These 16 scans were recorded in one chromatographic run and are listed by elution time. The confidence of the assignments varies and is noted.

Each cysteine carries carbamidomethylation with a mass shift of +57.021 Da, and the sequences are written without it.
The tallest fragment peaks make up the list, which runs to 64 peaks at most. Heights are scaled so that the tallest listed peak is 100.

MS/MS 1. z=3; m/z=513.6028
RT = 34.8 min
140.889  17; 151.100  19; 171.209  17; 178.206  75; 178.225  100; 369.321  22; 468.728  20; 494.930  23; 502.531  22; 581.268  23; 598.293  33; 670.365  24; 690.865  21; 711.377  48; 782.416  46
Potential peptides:
  SAK(gg)EQVALQEGHK 0.90
Peak identities: 598.293 y5 | 711.377 y6 +L | 782.416 y7 +A | 690.865 y11^2 | 581.268 y5-NH3

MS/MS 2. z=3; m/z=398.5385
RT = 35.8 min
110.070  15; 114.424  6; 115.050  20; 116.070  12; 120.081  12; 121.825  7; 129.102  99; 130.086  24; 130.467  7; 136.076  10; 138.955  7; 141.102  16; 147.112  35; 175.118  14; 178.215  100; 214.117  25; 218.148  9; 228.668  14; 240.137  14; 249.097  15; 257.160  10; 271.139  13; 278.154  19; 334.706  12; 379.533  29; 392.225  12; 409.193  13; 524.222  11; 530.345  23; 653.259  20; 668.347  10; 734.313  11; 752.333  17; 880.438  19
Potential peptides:
  AK(gg)KVEDMMK 0.80
  AKK(gg)VEDMMK 0.15
The peaks do not settle the modification site.
Peak identities (top candidate): 147.112 y1 +K | 278.154 y2 +M | 409.193 y3 +M | 524.222 y4 +D | 653.259 y5 +E | 752.333 y6 +V | 880.438 y7 +K | 129.102 y1-H2O | 130.086 y1-NH3 | 734.313 y6-H2O

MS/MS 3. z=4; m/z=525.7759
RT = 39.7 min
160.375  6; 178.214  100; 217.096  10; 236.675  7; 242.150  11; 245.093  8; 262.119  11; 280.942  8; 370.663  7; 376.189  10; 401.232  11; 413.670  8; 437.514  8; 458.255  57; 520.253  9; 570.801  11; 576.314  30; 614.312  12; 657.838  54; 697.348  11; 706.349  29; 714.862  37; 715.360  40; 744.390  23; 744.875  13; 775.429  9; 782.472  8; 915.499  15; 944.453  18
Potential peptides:
  LQASNVTNKNDPK(gg)SINSR 0.90
Peak identities: 376.189 y3 +NSR | 576.314 y5 +SI | 915.499 y7 +PK(gg) | 458.255 y7^2 | 744.390 y12^2 | 242.150 b2 +LQ | 697.348 b7-NH3

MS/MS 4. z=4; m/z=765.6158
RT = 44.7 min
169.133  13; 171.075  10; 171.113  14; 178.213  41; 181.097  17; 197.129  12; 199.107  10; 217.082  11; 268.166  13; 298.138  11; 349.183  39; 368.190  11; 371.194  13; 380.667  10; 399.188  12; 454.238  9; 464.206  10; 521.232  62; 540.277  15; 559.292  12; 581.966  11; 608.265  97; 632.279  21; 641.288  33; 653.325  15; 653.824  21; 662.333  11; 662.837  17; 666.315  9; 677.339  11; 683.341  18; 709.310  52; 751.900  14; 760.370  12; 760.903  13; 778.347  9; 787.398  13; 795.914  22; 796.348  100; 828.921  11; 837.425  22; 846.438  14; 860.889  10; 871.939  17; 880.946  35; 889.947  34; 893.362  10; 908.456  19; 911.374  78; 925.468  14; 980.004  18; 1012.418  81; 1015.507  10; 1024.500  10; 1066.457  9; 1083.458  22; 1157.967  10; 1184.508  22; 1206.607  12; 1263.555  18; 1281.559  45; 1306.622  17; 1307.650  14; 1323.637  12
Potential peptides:
  QEKPAEK(gg)PAETPVATSPTATDSTSGDSSR 0.99
Peak identities: 349.183 y3 +SSR | 464.206 y4 +D | 521.232 y5 +G | 608.265 y6 +S | 709.310 y7 +T | 796.348 y8 +S | 911.374 y9 +D | 1012.418 y10 +T | 1083.458 y11 +A | 1184.508 y12 +T | 1281.559 y13 +P | 641.288 y13^2 | 683.341 b6 | 925.468 b7 +K(gg) | 1323.637 b11 | 662.333 b11^2 | 795.914 b14^2 +PVA | 846.438 b15^2 +T | 889.947 b16^2 +S | 778.347 y8-H2O | 893.362 y9-H2O | 1263.555 y13-H2O | 632.279 y13-H2O^2 | 368.190 b3-H2O | 666.315 b6-NH3 | 908.456 b7-NH3 | 454.238 b7-H2O^2 | 1306.622 b11-NH3 | 653.325 b11-H2O^2 | 653.824 b11-NH3^2 | 787.398 b14-NH3^2 | 837.425 b15-H2O^2 | 880.946 b16-H2O^2 | 980.004 b18-H2O^2 | 1015.507 b19-H2O^2 | 169.133 internal PV-CO | 171.113 internal VA | 181.097 internal TP-H2O | 197.129 internal PV | 199.107 internal TP | 217.082 internal TD | 268.166 internal PVA | 298.138 internal PAE | 371.194 internal PTAT | 399.188 internal PAET | 540.277 internal PAEK(gg) | 662.837 b11^2 isotope

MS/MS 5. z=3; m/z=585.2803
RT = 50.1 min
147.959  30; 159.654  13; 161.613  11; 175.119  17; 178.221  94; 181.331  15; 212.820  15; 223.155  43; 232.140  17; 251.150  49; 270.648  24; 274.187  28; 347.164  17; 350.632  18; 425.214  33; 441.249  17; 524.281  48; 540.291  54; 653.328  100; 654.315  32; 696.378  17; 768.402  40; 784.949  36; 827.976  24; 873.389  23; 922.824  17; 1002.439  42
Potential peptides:
  K(gg)EISEGDEVEVYSR 0.90
Peak identities: 175.119 y1 +R | 425.214 y3 +YS | 524.281 y4 +V | 653.328 y5 +E | 873.389 b7 | 1002.439 b8 +E

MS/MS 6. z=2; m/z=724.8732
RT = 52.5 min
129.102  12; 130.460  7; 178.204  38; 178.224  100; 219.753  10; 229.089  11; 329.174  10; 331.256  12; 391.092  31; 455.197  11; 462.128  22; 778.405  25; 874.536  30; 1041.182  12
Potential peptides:
  CDDAIITK(gg)ASIK 0.85
Peak identities: 874.536 y7 | 391.092 b3 +CDD | 462.128 b4 +A | 129.102 y1-H2O

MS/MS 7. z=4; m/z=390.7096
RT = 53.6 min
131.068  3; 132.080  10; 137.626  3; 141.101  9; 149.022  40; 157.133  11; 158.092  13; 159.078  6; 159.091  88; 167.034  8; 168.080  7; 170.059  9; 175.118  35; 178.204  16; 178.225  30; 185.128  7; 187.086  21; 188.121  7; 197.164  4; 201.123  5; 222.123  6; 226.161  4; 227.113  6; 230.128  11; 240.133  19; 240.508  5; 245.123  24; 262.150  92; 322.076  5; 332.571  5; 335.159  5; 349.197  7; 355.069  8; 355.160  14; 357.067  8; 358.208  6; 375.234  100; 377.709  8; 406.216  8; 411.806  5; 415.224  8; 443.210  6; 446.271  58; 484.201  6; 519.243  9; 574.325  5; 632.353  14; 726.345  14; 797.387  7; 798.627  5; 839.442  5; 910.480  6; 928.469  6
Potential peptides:
  EKDEK(gg)IAWALSR 0.90
Peak identities: 175.118 y1 +R | 262.150 y2 +S | 375.234 y3 +L | 188.121 y3^2 | 446.271 y4 +A | 632.353 y5 +W | 928.469 b7 | 158.092 y1-NH3 | 245.123 y2-NH3 | 358.208 y3-NH3 | 240.133 b2-H2O | 355.160 b3-H2O | 484.201 b4-H2O | 726.345 b5-H2O | 157.133 internal IA-CO | 185.128 internal IA | 201.123 internal LS | 159.091 Imm-W

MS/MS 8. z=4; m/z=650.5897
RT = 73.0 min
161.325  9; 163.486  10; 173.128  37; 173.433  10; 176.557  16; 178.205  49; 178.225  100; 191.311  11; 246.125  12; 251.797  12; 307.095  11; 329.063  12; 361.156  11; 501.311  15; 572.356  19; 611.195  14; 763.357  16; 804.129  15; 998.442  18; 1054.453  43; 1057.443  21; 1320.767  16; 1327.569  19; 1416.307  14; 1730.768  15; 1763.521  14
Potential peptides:
  DVYDKVDYLSSLGK(gg)TQTAVVQR 0.55
Peak identities: 501.311 y4 | 572.356 y5 +A | 998.442 b8

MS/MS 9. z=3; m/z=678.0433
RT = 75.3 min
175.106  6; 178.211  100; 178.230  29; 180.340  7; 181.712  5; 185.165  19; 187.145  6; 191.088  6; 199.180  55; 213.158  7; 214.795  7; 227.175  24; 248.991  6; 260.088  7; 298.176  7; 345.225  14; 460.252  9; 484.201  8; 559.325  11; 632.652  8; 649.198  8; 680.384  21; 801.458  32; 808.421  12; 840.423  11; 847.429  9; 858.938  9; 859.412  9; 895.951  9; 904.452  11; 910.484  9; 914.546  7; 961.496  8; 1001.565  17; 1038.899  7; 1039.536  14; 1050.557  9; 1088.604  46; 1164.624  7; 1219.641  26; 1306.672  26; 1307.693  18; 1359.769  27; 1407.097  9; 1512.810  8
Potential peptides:
  IVMETVPVLKAQADIYK(gg) 0.40
  IVMETVPVLK(gg)AQADIYK 0.20
The peaks do not settle the modification site.
Peak identities (top candidate): 1050.557 y8 | 1359.769 y11 +PVL | 680.384 y11^2 | 910.484 y15^2 | 213.158 b2 +IV | 904.452 y7-H2O | 185.165 a2

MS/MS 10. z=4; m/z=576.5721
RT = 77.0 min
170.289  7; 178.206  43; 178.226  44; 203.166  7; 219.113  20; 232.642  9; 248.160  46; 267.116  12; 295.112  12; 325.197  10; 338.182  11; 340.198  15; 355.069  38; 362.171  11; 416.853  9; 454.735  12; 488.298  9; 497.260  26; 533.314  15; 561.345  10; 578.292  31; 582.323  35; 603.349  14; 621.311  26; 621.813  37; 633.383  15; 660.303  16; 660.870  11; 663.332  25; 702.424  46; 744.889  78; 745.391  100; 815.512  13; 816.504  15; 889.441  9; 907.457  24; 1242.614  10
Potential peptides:
  IKVDFVIPK(gg)ELPFGDKDTK 0.90
Peak identities: 248.160 y2 +TK | 663.332 y6 | 907.457 y8 +PF | 744.889 y12^2 | 603.349 b5 | 702.424 b6 +V | 815.512 b7 +I | 889.441 y8-H2O | 362.171 internal VDF | 582.323 internal IPK(gg)E | 660.303 internal PFGDKD | 745.391 y12^2 isotope

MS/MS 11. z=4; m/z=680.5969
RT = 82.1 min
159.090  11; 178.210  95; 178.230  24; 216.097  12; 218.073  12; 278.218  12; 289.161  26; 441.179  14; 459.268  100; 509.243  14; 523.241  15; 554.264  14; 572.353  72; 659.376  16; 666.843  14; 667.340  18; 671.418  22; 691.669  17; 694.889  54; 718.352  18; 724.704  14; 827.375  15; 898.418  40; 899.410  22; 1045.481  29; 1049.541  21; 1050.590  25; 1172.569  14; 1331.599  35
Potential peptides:
  DSTHLICAFANTPK(gg)YSQVLGLGGR 0.90
Peak identities: 289.161 y3 +GGR | 459.268 y5 +GL | 572.353 y6 +L | 671.418 y7 +V | 694.889 y12^2 | 441.179 b4 | 554.264 b5 +L | 667.340 b6 +I | 827.375 b7 +C | 898.418 b8 +A | 1045.481 b9 +F | 523.241 b9^2 | 1331.599 b12 +ANT | 216.097 internal NT | 718.352 internal PK(gg)YSQ

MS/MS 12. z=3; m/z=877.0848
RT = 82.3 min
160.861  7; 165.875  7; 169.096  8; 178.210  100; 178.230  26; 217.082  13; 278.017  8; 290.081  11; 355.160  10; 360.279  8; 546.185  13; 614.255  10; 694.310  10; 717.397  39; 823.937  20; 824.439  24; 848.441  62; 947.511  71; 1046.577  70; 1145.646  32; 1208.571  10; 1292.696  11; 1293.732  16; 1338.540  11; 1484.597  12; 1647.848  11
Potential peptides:
  SEYSNLCEPEQFVVVMSNVK(gg)R 0.90
Peak identities: 717.397 y5 | 848.441 y6 +M | 947.511 y7 +V | 1046.577 y8 +V | 1145.646 y9 +V | 823.937 y13^2 | 217.082 b2 +SE | 694.310 b6 | 1484.597 b12 | 290.081 internal CE | 355.160 internal PEQ | 824.439 y13^2 isotope

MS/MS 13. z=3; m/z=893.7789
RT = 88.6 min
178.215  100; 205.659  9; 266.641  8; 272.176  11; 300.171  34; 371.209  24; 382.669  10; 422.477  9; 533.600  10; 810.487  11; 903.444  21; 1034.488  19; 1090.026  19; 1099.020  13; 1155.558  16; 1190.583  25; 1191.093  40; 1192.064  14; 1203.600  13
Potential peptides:
  LWALQDFSCLK(gg)TFEGHDASVLK 0.60
Peak identities: 1203.600 y11 | 903.444 y15^2 | 1034.488 y17^2 +DF | 1190.583 y20^2 +ALQ | 300.171 b2 +LW | 371.209 b3 +A | 272.176 a2 | 1191.093 y20^2 isotope

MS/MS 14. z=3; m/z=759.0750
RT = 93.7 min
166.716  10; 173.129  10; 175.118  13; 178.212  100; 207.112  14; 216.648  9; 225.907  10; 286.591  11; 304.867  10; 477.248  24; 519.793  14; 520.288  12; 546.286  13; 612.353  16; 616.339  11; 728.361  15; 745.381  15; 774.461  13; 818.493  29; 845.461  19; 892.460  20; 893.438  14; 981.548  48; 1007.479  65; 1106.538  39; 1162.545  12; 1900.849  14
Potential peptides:
  LK(gg)QQPLFSLVDFEQVVDR 0.90
Peak identities: 175.118 y1 +R | 616.339 y5 | 745.381 y6 +E | 892.460 y7 +F | 1007.479 y8 +D | 1106.538 y9 +V | 612.353 b4 | 728.361 y6-NH3 | 519.793 b8-H2O^2 | 520.288 b8-NH3^2

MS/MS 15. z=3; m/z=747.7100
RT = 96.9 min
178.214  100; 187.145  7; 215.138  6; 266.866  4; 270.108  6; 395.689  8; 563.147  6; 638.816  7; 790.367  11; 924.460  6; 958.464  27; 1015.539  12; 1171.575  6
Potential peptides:
  (pyro)-QDAVK(gg)DLGVFIPAPMAQGMR 0.60
Peak identities: 790.367 y7 | 395.689 y7^2 | 958.464 y9 +PA | 924.460 b8 | 270.108 a3

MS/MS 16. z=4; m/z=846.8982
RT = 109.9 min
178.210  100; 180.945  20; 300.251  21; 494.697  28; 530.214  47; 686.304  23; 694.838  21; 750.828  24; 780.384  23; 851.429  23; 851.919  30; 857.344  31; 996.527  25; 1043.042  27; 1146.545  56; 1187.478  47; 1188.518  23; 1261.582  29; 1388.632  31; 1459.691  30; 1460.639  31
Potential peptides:
  HSADVMSEMAQIAEALLQAGANPNMQDSK(gg)GR 0.90
Peak identities: 1388.632 y12 | 857.344 b8 | 494.697 b9^2 +M | 530.214 b10^2 +A | 1187.478 b11 +Q | 686.304 b13^2 +IA | 750.828 b14^2 +E

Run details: Sample: Homo sapiens. Experimental condition: strain: HEK293T; material: cells; genotype: mysterin RING finger mutant (H4014N) overexpression; extract: K-ε-GG ubiquitin remnant peptide enrichment. Digestion was done with trypsin. Spectra from Orbitrap Fusion Lumos, fragmentation method HCD.